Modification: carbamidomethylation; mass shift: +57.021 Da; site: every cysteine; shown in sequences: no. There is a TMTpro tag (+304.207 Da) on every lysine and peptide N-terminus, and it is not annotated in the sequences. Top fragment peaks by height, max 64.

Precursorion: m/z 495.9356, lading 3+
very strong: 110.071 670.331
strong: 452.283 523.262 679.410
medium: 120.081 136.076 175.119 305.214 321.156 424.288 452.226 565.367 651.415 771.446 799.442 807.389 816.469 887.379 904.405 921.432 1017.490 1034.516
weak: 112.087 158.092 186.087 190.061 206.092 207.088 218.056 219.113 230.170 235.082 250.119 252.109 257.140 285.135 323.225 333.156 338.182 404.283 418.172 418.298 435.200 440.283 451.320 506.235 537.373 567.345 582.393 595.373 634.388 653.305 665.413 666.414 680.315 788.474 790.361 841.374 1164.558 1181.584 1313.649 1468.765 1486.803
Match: FLNHFANYR
Est. probability: 0.99
Formula: C64[13C]7H101N17[15N]2O16
Theoretical neutral mass: 1484.7849 Da
Mass error: +0.0 ppm
Bond coverage: 8 of 8
Protein match: NADH dehydrogenase [ubiquinone] 1 alpha subcomplex subunit 9, mitochondrial (Ndufa9, Q5BK63)
Measured neutral mass: 1484.785 Da
Peaks accounted for: 110.071 = imm(H) | 670.331 = y5 | 679.410 = b3 | 523.262 = y4 | 452.283 = b1 | 120.081 = imm(F) | 807.389 = y6 | 565.367 = b2 | 921.432 = y7 | 175.119 = y1 | 799.442 = b4-NH3 | 136.076 = imm(Y) | 424.288 = a1 | 651.415 = a3 | 1034.516 = y8 | 1017.490 = y8-NH3 | 321.156 = y2-NH3 | 816.469 = b4 | 452.226 = y3 | 305.214 = tag ion | 904.405 = y7-NH3 | 158.092 = y1-NH3 | 653.305 = y5-NH3 | 435.200 = y3-NH3 | 257.140 = internal HF-CO | 338.182 = y2 | 285.135 = internal HF | 333.156 = internal FAN | 788.474 = a4 | 537.373 = a2 | 506.235 = y4-NH3 | 252.109 = internal NH | 186.087 = internal AN | 112.087 = imm(R-NH3) | 790.361 = y6-NH3 | 219.113 = internal FA

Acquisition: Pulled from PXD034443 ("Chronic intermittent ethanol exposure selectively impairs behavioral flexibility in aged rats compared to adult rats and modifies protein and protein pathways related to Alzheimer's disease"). Organism: Rattus norvegicus. Digestion was done with trypsin. Instrument | Q Exactive HF.